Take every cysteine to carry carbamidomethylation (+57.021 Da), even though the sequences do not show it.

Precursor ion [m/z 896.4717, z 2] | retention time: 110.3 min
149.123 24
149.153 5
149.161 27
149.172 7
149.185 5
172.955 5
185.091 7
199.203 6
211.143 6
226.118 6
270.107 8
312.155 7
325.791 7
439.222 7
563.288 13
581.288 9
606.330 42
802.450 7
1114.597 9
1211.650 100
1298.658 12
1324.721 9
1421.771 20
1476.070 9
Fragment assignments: y10 (1114.597), y11 (1211.650), y11^2 (606.330), y12 (1324.721), y13 (1421.771), b3 (270.107), b6 (581.288), b6-18 (563.288), PI internal (211.143)
Assignment: GPDTPIPPASHFSLSLR - high, 90%
Elemental formula: C81H126N22O24
Monoisotopic mass: 1790.9315 Da
Mass error: -1.5 ppm
Bonds covered: 5 of 16
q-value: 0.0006
From protein: Inositol polyphosphate 5-phosphatase K (INPP5K, Q9BT40)
Species: Homo sapiens
Neutral mass: 1790.929 Da
Stretches of unproven order: G1-D3, P8-R17

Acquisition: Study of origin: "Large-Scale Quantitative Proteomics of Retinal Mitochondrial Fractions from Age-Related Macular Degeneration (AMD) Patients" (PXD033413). The sample was sourced from Homo sapiens. The sample: material: retinal pigment epithelium, organelle-enriched fraction; clinical group: no AMD (Minnesota Grading System stage 1). The protease used was trypsin. Measured on Orbitrap Fusion Lumos.